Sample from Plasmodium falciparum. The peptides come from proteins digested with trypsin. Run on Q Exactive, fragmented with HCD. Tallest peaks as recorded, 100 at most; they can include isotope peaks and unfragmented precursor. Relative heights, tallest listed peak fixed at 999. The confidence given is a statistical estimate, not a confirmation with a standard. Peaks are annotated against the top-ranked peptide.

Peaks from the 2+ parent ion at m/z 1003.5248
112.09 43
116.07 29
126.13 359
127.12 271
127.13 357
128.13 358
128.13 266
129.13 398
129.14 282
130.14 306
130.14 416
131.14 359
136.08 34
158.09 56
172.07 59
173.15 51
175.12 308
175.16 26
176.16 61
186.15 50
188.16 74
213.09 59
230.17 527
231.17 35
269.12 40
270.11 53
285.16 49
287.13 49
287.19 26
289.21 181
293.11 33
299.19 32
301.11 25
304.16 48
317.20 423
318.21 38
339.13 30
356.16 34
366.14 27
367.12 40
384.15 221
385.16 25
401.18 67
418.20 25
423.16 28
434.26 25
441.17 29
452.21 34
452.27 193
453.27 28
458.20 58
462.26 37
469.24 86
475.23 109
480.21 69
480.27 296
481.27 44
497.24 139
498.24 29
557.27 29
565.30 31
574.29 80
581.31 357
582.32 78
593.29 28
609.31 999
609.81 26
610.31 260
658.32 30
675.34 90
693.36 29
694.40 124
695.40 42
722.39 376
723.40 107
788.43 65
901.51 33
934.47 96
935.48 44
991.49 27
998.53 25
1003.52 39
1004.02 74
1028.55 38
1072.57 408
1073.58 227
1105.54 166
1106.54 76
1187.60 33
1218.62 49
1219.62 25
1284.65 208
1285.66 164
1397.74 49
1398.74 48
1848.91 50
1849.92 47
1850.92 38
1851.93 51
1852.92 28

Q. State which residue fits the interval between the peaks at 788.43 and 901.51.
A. Measured gap 113.08 versus residue mass 113.08: a match to leucine or isoleucine (L/I).

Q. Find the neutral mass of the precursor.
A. Computed: 2005.035 Da. Method: (m/z − 1.00728) × 2.

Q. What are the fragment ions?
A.
ion	m/z
y1	175.12
y2	304.16
y3	418.20
y4	475.23
y5	574.29
y6	675.34
y7	788.43
y8	901.51
y10	1072.57
y11	1187.60
y12	1284.65
y13	1397.74
b1	317.20
b2	480.27
b3	609.31
b4	722.39
b6	934.47
b7	991.49
b8	1105.54
b9	1218.62
y1-NH3	158.09
y2-NH3	287.13
y3-NH3	401.18
y4-NH3	458.20
y5-NH3	557.27
y6-NH3	658.32
y9-NH3	998.53
b2-H2O	462.26
a1	289.21
a2	452.27
a3	581.31
a4	694.40
parent^2	1003.52
int(GN)	172.07
int(PD)	213.09
int(PDG)	270.11
int(GNI)	285.16
int(YE)	293.11
int(GNE)	301.11
int(PDGN)	384.15
int(PDGNI)	497.24
imm(R-NH3)	112.09
imm(Y)	136.08
whole tag	230.17
tag reporter	126.13
tag reporter	127.12
tag reporter	127.13
tag reporter	128.13
tag reporter	128.13
tag reporter	129.13
tag reporter	129.14
tag reporter	130.14
tag reporter	130.14
tag reporter	131.14
whole tag M+1	231.17
b1 M+1	318.21
int(PDGN) M+1	385.16
a2 M+1	453.27
b2 M+1	481.27
int(PDGNI) M+1	498.24
a3 M+1	582.32
b3 M+1	610.31
a4 M+1	695.40
b4 M+1	723.40
b6 M+1	935.48
parent^2 M+1	1004.02
y10 M+1	1073.58
b8 M+1	1106.54
b9 M+1	1219.62
y12 M+1	1285.66
y13 M+1	1398.74

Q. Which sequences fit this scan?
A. {"(tmt)-SYELPDGNIITVGNER": "99%"}

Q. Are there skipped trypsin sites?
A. None present.

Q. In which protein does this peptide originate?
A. Actin-1 (ACT1, Q8I4X0), residues 240 to 255.

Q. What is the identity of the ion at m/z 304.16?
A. The m/z 304.16 peak is y2, meaning the last 2 residues (ER), charge 1+.